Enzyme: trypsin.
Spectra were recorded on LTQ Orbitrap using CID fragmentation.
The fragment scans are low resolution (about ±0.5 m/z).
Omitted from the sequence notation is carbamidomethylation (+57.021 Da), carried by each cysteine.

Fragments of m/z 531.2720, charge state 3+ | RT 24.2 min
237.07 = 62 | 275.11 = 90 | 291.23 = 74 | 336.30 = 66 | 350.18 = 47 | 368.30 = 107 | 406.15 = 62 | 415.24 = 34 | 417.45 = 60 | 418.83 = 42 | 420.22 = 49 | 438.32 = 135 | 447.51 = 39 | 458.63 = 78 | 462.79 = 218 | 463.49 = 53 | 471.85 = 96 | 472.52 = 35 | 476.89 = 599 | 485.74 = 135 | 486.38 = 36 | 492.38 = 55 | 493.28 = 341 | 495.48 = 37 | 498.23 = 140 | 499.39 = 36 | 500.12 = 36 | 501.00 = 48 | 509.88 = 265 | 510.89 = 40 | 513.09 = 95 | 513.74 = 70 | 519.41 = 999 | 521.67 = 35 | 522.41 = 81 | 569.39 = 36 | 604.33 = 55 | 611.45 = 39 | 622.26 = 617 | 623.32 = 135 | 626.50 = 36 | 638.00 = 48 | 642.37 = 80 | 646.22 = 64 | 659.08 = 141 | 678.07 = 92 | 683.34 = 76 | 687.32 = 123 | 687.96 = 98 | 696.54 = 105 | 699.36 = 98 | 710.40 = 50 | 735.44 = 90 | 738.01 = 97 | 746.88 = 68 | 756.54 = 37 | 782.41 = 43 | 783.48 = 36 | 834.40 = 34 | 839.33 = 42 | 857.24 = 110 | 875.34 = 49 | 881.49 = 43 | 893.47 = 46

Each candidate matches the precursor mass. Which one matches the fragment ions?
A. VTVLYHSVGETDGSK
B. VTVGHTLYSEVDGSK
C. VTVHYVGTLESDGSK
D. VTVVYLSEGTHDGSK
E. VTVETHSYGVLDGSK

C, VTVHYVGTLESDGSK. Matched b and y fragment ions: 4 for A, 5 for B, 16 for C, 5 for D and 6 for E.

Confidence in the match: almost certain, 99%
Fragment annotation: 291.23 -> y3, 368.30 -> y7++, 406.15 -> y4, 418.83 -> y8++, 438.32 -> y9-H2O++, 476.89 -> b9-H2O++, 485.74 -> b9++, 493.28 -> y5, 622.26 -> y6, 623.32 -> y6 13C, 642.37 -> b12-H2O++, 687.32 -> y13-H2O++, 696.54 -> y13++, 699.36 -> b6, 735.44 -> y7, 738.01 -> y14-H2O++, 746.88 -> y14++, 756.54 -> b7, 893.47 -> y9